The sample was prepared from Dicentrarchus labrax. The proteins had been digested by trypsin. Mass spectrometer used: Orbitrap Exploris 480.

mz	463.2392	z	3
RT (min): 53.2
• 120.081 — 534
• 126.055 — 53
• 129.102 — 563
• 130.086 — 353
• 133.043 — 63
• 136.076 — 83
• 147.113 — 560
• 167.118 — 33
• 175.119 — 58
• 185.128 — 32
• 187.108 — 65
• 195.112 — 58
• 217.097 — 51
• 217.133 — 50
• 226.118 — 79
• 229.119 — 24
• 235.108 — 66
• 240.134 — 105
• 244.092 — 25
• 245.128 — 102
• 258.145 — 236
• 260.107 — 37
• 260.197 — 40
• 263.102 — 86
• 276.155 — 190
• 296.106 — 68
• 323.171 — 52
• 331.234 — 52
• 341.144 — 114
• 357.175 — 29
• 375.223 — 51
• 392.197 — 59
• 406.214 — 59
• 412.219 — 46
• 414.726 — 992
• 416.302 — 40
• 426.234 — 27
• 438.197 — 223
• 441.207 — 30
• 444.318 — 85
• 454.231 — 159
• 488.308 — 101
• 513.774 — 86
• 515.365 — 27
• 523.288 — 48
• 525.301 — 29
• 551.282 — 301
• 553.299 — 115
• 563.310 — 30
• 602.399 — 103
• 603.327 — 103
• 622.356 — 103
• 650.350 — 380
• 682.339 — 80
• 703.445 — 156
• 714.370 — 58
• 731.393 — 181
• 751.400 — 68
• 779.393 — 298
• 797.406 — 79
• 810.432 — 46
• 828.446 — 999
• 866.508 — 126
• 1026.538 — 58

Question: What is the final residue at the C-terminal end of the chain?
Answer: R (arginine).

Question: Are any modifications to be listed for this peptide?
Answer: Yes. Mods: carbamidomethylation on C4.

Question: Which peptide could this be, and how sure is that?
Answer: FDVC(+57.02)YTSVLKR, near certain, 99%

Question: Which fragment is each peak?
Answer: 120.081: imm. F | 133.043: imm. C(cam) | 136.076: imm. Y | 175.119: y1 | 235.108: a2 | 263.102: b2 | 416.302: y3 | 513.774: y8++ | 515.365: y4 | 563.310: y9++ | 602.399: y5 | 703.445: y6 | 866.508: y7 | 1026.538: y8

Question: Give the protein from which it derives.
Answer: Phosphoglycerate mutase (pgam2, A0A8P4GI10), residues 53 to 63.

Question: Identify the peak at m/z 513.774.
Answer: The peak at m/z 513.774 is assigned to y8++, which represents the last 8 residues (CYTSVLKR), charge 2+.

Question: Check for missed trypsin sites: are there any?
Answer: The chain stayed uncut after K10, which makes 1.